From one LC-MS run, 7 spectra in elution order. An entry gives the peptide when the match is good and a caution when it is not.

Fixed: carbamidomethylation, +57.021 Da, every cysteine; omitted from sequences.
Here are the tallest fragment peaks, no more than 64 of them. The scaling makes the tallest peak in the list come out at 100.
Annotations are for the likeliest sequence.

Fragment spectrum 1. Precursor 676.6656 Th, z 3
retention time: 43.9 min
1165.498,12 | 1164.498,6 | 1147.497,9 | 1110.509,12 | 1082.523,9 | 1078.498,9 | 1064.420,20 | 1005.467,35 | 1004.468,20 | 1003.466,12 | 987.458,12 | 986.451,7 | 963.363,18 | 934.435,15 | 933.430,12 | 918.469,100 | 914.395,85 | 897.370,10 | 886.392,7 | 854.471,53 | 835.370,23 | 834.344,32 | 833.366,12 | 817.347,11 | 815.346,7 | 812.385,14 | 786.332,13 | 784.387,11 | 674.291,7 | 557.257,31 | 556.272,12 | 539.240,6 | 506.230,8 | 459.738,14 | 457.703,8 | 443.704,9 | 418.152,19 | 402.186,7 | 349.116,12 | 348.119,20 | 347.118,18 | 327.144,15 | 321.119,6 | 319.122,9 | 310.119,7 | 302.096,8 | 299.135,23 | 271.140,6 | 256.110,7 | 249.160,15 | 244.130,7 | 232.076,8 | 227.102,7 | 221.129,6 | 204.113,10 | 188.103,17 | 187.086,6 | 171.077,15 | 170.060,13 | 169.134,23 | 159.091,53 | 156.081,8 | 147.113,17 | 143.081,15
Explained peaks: y1 +K (147.113), y8 (918.469), y8²⁺ (459.738), b2 +(+26)-SG (171.077), b3 +Q (299.135), b7 (786.332), b8 +Q (914.395), b8²⁺ (457.703), b9²⁺ +P (506.230), b10 +V (1110.509), y8-CH4SO (854.471), b8-NH3 (897.370), a2 (143.081), a3 (271.140), a10 (1082.523)
Shortlist:
1. (+26)-SGQSEDRQPVPGQQM(ox)TLK (less likely, 30%)
2. (+26)-SGQSEDRQPVP(ox)GQQMTLK (less likely, 5%)
These differ only in where the modification sits.

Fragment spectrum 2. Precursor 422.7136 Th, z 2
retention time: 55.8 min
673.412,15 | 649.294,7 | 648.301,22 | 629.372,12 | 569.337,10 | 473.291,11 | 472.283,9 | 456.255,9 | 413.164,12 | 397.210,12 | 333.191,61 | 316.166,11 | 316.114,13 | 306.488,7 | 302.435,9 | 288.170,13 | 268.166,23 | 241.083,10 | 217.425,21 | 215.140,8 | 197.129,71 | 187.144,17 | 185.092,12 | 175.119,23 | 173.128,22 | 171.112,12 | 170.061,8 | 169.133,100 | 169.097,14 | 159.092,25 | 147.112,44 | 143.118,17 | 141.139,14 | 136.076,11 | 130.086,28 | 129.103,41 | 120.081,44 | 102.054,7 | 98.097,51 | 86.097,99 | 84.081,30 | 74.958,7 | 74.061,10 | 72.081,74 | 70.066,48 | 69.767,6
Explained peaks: y1 +K (147.112), y2 +W (333.191), y5 +AED (648.301), b2 +(+26)-VA (197.129), b3 +A (268.166), b4 +E (397.210), y1-H2O (129.103), y1-NH3 (130.086), y2-NH3 (316.166), a1 (98.097), a2 (169.133), int AED (316.114), imm V (72.081), imm K-NH3 (84.081), imm E (102.054), imm W (159.092)
Shortlist:
1. (+26)-VAAEDWK (highly likely, 90%)

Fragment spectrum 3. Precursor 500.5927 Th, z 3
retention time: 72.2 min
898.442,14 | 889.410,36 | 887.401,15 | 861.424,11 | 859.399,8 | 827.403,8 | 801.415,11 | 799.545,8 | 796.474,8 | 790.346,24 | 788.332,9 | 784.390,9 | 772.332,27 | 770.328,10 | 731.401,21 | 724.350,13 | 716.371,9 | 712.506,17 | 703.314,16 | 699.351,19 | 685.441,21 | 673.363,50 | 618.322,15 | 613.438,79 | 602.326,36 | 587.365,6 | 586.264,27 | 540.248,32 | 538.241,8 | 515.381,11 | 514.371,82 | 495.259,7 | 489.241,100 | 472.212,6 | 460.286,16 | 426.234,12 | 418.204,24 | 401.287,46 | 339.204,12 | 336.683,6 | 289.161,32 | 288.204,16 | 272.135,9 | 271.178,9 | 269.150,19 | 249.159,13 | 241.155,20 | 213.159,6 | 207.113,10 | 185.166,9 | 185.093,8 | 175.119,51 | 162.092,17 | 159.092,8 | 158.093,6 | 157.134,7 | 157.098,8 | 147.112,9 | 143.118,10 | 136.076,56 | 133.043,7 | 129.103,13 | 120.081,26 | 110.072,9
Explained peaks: y1 +R (175.119), y2 +N (289.161), y3 +E (418.204), y4 +A (489.241), y5 +I (602.326), y6 +A (673.363), y7 +Q (801.415), b2 +SP (185.093), b4 +IQ (426.234), b5 +C (586.264), b6 +I (699.351), b7 +Q (827.403), b8 +A (898.442), y1-NH3 (158.093), y2-NH3 (272.135), y4-NH3 (472.212), y7-NH3 (784.390), a2 (157.098), int PIQ (339.204), imm C(cam) (133.043)
Shortlist:
1. SPIQCIQAIAENR (almost certain, 99%)

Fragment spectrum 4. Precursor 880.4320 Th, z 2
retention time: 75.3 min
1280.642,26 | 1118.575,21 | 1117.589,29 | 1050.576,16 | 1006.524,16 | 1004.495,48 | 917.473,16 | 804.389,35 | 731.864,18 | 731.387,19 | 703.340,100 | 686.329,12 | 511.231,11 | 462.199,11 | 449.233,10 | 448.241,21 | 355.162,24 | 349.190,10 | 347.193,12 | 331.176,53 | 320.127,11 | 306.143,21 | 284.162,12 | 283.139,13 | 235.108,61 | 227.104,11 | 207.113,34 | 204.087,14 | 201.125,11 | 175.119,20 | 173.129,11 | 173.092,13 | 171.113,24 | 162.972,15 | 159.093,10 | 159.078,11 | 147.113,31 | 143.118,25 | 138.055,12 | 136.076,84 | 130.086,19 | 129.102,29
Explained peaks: y1 +K (147.113), y2 +W(ox) (349.190), y5 +PEQ (703.340), y6 +T (804.389), y7 +L (917.473), y8 +S (1004.495), y9 +L (1117.589), y10 +Y (1280.642), b2 +YA (235.108), b3 +A (306.143), y1-H2O (129.102), y1-NH3 (130.086), y2-H2O (331.176), b5-H2O (462.199), a2 (207.113), int AS (159.078), int LS-CO (173.129), int LS (201.125), int PE (227.104), int PEQ (355.162), imm Y (136.076), imm W (159.093)
Shortlist:
1. YAASSYLSLTPEQW(ox)K (more likely than not, 75%)

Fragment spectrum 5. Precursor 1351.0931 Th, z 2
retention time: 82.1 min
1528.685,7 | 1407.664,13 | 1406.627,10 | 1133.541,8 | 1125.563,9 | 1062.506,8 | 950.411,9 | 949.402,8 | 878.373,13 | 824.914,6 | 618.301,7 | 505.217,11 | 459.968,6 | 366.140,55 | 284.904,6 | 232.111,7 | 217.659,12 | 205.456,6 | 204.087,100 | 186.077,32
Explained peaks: y7 (878.373), y8 +A (949.402), y9 +L (1062.506), y10 +A (1133.541), y12 +SW (1406.627), a2 (232.111), y8+i (950.411)
Shortlist:
1. CVWNTGSSQCISWALATDEQEEK isolated at M+2 (about even, 60%)

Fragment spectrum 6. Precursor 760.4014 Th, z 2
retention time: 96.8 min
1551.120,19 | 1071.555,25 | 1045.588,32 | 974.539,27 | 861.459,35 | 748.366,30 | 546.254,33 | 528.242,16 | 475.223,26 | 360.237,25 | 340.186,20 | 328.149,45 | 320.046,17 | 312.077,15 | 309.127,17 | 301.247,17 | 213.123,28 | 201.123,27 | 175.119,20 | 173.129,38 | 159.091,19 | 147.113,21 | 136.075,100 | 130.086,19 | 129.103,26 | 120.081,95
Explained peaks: y1 +R (175.119), y3 +GK (360.237), y6 +CLD (748.366), y7 +L (861.459), y8 +L (974.539), y9 +A (1045.588), b2 +(fo)-LA (213.123), b3 +D (328.149), b4 +F (475.223), b5 +A (546.254), b5-H2O (528.242), imm F (120.081)
Shortlist:
1. (fo)-LADFALLCLDGKR (highly likely, 85%)

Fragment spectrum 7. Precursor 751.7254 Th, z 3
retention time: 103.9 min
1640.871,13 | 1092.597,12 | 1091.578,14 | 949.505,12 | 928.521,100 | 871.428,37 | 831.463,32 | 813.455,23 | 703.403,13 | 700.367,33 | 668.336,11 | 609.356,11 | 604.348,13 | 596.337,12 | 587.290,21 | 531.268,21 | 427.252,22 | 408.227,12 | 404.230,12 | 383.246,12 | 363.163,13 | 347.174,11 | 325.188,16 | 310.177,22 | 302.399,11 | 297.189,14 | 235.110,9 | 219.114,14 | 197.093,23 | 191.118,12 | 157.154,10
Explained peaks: y3 +AWK (404.230), y5 +TV (604.348), y6 +V (703.403), y8 +GA (831.463), y9 +P (928.521), y10 +Y (1091.578), b4 (427.252), b5 +C (587.290), b6 +L (700.367), b7 +I (813.455), y12-H2O²⁺ (668.336), b2-H2O (197.093), b3-H2O (310.177), int PGAV (325.188)
Shortlist:
1. (ac)-ATLVCLISDFYPGAVTVAWK (highly likely, 85%)

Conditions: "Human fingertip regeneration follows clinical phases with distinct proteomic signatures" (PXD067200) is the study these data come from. In terms of species, the sample is from Homo sapiens. Experimental condition: material: wound fluid; clinical group: fingertip amputation wound; treatment: silicone finger cap. Proteolytic enzyme: trypsin. The data come from Q Exactive HF.